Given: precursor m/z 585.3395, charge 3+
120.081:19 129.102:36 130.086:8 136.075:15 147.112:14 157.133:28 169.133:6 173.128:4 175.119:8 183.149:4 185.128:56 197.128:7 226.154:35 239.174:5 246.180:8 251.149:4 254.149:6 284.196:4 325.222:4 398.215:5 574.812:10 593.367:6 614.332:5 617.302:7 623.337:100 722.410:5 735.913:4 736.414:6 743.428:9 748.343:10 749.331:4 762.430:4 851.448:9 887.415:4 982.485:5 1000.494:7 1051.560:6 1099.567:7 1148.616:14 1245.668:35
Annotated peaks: Imm-F 120.081, y1-H2O 129.102, y1-NH3 130.086, y1 147.112, a2 157.133, internal-VP-CO 169.133, b2 185.128, internal-VP 197.128, internal-PK 226.154, y2 246.180, b3 284.196, internal-VPK 325.222, y10++ 574.812, y5 593.367, y11-H2O++ 614.332, y11++ 623.337, y6 722.410, y13++ 735.913, y13++ isotope 736.414, y7 851.448, y9 1051.560, y10 1148.616, y11 1245.668
First choice: IAVPKPPSIEEFSIVK
Confidence in the match: 0.99
PTMs: none | Molecular formula: C83H136N18O23 | Theoretical neutral mass: 1753.0026 Da | Matched intensity: 80% | Cleavages seen: 10 of 15 | From protein: Serine/threonine-protein kinase greatwall (MASTL, Q96GX5) | Species: Homo sapiens | Precursor neutral mass: 1752.997 Da | Residues the ladder does not order: I1-A2, P4-K5, S8-I9, F12-I14

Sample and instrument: Origin (species): Homo sapiens. Conditions of this sample: run type: fraction series; strain: HEK293; material: cells; dose: 1 mg peptide; fraction: 04. Enzymatic digestion was performed using trypsin. How were the ions fragmented? By HCD.